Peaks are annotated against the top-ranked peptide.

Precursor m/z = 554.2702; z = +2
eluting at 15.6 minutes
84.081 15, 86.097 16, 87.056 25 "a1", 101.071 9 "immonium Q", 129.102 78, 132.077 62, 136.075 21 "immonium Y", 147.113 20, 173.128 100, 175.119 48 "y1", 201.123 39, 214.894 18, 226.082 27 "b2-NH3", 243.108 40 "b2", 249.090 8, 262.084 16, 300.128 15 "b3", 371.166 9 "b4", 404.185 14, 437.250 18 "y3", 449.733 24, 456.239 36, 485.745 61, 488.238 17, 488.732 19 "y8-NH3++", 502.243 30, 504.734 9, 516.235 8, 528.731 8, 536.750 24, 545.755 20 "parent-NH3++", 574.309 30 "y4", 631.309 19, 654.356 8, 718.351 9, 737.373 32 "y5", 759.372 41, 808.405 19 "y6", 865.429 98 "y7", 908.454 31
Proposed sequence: NQGAYHYVR
Certainty: confident
Alternative assignments: none found
Calculated monoisotopic mass: 1106.5257 Da | Precursor error: +0.1 ppm | Protein match: 2-oxoglutarate dehydrogenase, mitochondrial (A0A7M7QGC6) | Order not shown by the fragments: N1-Q2, Y7-V8

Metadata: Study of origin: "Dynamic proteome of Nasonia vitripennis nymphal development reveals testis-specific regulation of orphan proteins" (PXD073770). The sample under study is from Nasonia vitripennis. Proteins were cut into peptides with trypsin. Note that the instrument was Q Exactive HF.